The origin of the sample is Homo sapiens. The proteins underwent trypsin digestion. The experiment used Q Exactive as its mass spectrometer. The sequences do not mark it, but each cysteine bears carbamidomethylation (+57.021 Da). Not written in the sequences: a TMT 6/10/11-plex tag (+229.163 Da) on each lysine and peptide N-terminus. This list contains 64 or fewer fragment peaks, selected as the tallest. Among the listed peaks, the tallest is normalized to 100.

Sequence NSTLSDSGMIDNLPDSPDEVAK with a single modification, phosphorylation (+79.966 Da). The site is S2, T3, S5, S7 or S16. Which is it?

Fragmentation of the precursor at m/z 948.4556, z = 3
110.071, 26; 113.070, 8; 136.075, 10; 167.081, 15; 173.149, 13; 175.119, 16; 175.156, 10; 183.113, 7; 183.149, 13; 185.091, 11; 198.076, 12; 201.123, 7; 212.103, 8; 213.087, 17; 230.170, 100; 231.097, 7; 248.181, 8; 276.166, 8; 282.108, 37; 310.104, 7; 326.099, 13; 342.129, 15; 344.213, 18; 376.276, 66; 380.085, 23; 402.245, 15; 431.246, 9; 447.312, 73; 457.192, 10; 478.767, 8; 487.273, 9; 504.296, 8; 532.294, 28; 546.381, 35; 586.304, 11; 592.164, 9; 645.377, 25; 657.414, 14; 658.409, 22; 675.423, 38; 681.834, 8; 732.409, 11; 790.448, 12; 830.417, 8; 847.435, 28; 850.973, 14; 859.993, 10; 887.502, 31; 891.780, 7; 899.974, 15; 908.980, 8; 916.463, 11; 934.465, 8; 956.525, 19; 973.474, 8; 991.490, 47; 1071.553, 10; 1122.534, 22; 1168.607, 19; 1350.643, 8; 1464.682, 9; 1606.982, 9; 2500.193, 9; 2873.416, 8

With the modification on S16 there is a fit to b8 at 991.490, b9 at 1122.534 and b12 at 1464.682; with it on S7 there is not. The site that agrees with b6 at 847.435, b8 at 991.490 and b9 at 1122.534 is S16 and not S5. Ion evidence (b3 at 532.294, b6 at 847.435 and b8 at 991.490) fits S16, not T3. S16 is the site: NSTLSDSGMIDNLPDS(+79.97)PDEVAK.

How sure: 0.99
Peak labels: [(376.276, "y1"), (447.312, "y2"), (546.381, "y3"), (675.423, "y4"), (790.448, "y5"), (887.502, "y6"), (344.213, "b1"), (431.246, "b2"), (532.294, "b3"), (645.377, "b4"), (732.409, "b5"), (847.435, "b6"), (934.465, "b7"), (991.490, "b8"), (1122.534, "b9"), (1350.643, "b11"), (1464.682, "b12"), (657.414, "y4-H2O"), (956.525, "y7-H3PO4"), (478.767, "y7-H3PO4^2"), (1071.553, "y8-H3PO4"), (1168.607, "y9-H3PO4"), (830.417, "b6-NH3"), (916.463, "b7-H2O"), (973.474, "b8-H2O"), (504.296, "a3"), (183.113, "int LS-H2O"), (185.091, "int PD-CO"), (201.123, "int LS"), (213.087, "int PD"), (342.129, "int PDE"), (380.085, "int PDS(+79.97)"), (592.164, "int PDS(+79.97)PD"), (230.170, "intact tag")]